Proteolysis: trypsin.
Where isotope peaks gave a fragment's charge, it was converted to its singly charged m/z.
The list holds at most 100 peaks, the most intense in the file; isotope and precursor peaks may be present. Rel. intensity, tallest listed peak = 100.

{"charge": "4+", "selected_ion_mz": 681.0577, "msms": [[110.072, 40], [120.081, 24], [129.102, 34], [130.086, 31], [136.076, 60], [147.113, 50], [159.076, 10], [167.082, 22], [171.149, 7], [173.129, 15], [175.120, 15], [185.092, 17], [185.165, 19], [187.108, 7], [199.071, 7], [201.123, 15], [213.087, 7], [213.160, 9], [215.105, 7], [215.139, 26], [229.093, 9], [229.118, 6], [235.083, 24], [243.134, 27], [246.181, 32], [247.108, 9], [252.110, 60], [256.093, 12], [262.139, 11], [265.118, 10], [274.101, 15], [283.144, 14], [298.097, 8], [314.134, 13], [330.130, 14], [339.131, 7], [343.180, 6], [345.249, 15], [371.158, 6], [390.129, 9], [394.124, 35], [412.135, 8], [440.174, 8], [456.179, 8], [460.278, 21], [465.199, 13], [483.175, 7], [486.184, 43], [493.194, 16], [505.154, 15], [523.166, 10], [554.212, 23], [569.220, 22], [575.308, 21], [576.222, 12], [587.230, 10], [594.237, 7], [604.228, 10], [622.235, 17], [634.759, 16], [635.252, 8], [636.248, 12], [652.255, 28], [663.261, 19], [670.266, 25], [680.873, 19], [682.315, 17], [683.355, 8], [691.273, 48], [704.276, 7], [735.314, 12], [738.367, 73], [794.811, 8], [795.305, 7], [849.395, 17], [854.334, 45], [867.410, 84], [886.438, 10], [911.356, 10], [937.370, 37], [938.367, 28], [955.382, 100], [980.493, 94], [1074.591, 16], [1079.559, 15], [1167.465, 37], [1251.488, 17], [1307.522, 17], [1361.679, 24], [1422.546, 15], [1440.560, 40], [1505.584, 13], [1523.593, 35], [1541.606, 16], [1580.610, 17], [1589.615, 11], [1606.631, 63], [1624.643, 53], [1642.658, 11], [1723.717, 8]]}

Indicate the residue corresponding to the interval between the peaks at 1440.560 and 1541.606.
The gap comes to 101.046. The residue that fits is threonine (T), residue mass 101.048.

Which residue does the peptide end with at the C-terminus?
Residue: lysine (K).

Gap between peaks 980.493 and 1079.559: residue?
Spacing 99.066 -> valine (V), residue mass 99.068.

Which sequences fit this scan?
NHC[Carbamidomethyl]AAHYTPN[Deamidated]TGDTTVLEYDDVVK
Match confidence: fairly high

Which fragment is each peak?
b8 955.382, y8 980.493, y7 867.410, y6 738.367, Y immonium 136.076, b2 252.110, b15-H2O 1624.643, y1 147.113, b6 691.273, b7 854.334, internal PN[Deamidated]TGD 486.184, H immonium 110.072, b13 1440.560, b10 1167.465, b8-H2O 937.370, b14-H2O 1523.593, b3-H2O 394.124, y1-H2O 129.102, y2 246.181, y1-NH3 130.086, b8-H2O isotope 938.367, internal LE 243.134, internal LE-CO 215.139, b2-NH3 235.083, b5 554.212, y4 460.278, y5 575.308, b12++ 663.261, internal VL-CO 185.165, b12-H2O 1307.522, y7-H2O 849.395, internal PN[Deamidated]-CO 185.092, b11-NH3 1251.488, b11++ 634.759, internal YDDV 493.194, b14 1541.606, internal TV 201.123, y3++ 173.129, internal N[Deamidated]TG 274.101, y9 1079.559, y3 345.249, b13-H2O 1422.546, internal DDV 330.130, internal TPN[Deamidated] 314.134, internal N[Deamidated]TG-H2O 256.093, b15 1642.658, internal PN[Deamidated]TGDT 587.230, internal EYDD 523.166, internal YT 265.118, internal TG 159.076, internal YT-H2O 247.108, internal VL 213.160, internal HC[Carbamidomethyl]AA 440.174, b3 412.135, internal HC[Carbamidomethyl] 298.097, b16-H2O 1723.717, b4 483.175, internal DV-CO 187.108, internal PN[Deamidated] 213.087, internal DV 215.105, internal PN[Deamidated]TG 371.158

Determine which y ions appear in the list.
y1, y2, y3, y4, y5, y6, y7, y8 and y9.

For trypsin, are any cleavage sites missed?
No site was missed.

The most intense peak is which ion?
You are looking at b8 at m/z 955.382, which corresponds to the first 8 residues (NHCAAHYT), charge 1+.

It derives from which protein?
Methionine aminopeptidase 2 (LOC126911968, A0A9R0E1T7, Spodoptera frugiperda), residues 218 to 241; it is shared, with other genes numbering 2.